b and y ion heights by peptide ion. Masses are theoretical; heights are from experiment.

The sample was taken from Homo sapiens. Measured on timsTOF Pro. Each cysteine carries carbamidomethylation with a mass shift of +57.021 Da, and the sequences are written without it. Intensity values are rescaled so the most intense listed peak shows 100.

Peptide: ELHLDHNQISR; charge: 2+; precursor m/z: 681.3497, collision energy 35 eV
375.235;41% [y3]
380.193;100% [b3]
493.277;76% [b4]
503.294;46% [y4]
608.304;37% [b5]
617.337;60% [y5]
745.363;26% [b6]
754.395;54% [y6]
869.422;75% [y7]
982.506;59% [y8]
1119.565;16% [y9]

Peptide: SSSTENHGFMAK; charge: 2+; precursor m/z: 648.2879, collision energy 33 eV
553.280;100% [y5]
690.339;31% [y6]
743.295;57% [b7]
800.317;28% [b8]
804.382;63% [y7]
933.425;82% [y8]
947.385;54% [b9]
1078.426;23% [b10]
1121.504;23% [y10]

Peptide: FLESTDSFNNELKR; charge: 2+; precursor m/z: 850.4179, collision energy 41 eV
303.214;49% [y2]
390.202;41% [b3]
416.298;55% [y3]
477.234;30% [b4]
545.341;78% [y4]
659.383;49% [y5]
693.309;37% [b6]
773.426;23% [y6]
920.495;46% [y7]
927.409;50% [b8]
1007.527;76% [y8]
1122.554;34% [y9]
1223.601;100% [y10]
1439.676;19% [y12]

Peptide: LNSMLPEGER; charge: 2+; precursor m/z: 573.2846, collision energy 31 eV
446.207;100% [b4]
559.291;59% [b5]
587.278;39% [y5]
700.362;78% [y6]
831.403;57% [y7]
918.435;66% [y8]
1032.478;50% [y9]

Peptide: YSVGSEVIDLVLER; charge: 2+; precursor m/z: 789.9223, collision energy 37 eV
350.171;44% [b3]
407.193;40% [b4]
417.246;68% [y3]
516.314;84% [y4]
623.267;49% [b6]
629.398;53% [y5]
722.336;40% [b7]
744.425;83% [y6]
835.420;46% [b8]
857.509;44% [y7]
950.447;24% [b9]
956.578;100% [y8]
1085.620;62% [y9]
1172.652;44% [y10]
1229.674;21% [y11]
1328.742;50% [y12]
1415.774;31% [y13]

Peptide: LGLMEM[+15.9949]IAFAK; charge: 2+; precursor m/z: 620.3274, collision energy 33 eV
284.197;98% [b3]
365.218;81% [y3]
415.237;61% [b4]
436.255;81% [y4]
549.340;58% [y5]
696.375;79% [y6]
804.399;76% [b7]
825.417;100% [y7]
875.437;62% [b8]
956.458;51% [y8]
1022.505;62% [b9]
1126.563;70% [y10]

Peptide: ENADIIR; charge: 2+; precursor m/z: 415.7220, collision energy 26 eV
288.203;58% [y2]
401.287;84% [y3]
516.314;79% [y4]
587.351;100% [y5]
701.394;36% [y6]

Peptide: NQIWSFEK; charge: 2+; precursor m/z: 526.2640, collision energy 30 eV
276.155;45% [y2]
423.224;45% [y3]
510.256;34% [y4]
696.335;100% [y5]
809.419;39% [y6]
937.478;62% [y7]

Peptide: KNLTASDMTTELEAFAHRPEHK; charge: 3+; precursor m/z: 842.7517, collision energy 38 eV
243.145;80% [b2]
402.217;91% [y6(2+)]
457.277;79% [b4]
510.267;70% [y4]
511.270;86% [y8(2+)]
666.368;46% [y5]
753.361;74% [b14(2+)]
833.421;64% [y14(2+)]
861.413;50% [b8]
874.464;43% [y7]
898.941;91% [y15(2+)]
930.943;93% [b17(2+)]
962.461;46% [b9]
999.971;59% [y17(2+)]
1008.994;91% [b18(2+)]
1035.489;86% [y18(2+)]
1063.509;29% [b10]
1086.013;22% [y19(2+)]
1092.570;14% [y9]
1122.042;64% [b20(2+)]
1142.555;100% [y20(2+)]
1199.576;63% [y21(2+)]
1221.612;39% [y10]

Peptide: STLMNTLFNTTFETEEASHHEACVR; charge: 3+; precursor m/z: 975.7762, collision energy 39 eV
648.302;36% [b6]
713.312;95% [y12(2+)]
761.386;38% [b7]
908.455;41% [b8]
952.416;57% [y16(2+)]
1009.437;8% [y17(2+)]
1066.485;39% [y9]
1082.971;47% [y18(2+)]
1139.513;46% [y19(2+)]
1190.037;51% [y20(2+)]
1247.059;100% [y21(2+)]
1419.645;39% [y24(2+)]
1425.618;41% [y12]

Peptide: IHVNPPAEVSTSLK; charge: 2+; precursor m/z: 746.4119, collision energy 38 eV
251.150;44% [b2]
350.219;50% [b3]
464.262;100% [b4]
535.309;48% [y5]
634.377;38% [y6]
763.420;41% [y7]
858.447;26% [b8]
931.509;19% [y9]
1028.562;43% [y10]
1142.605;41% [y11]
1241.674;16% [y12]

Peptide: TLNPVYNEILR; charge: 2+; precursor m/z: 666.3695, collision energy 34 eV
215.139;49% [b2]
401.287;100% [y3]
530.330;43% [y4]
644.373;39% [y5]
807.436;36% [y6]
906.504;24% [y7]
1003.557;27% [y8]
1117.600;37% [y9]

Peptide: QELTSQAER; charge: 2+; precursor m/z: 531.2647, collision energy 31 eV
304.162;33% [y2]
375.199;100% [y3]
503.257;72% [y4]
590.289;81% [y5]
691.337;39% [y6]
804.421;67% [y7]
933.464;9% [y8]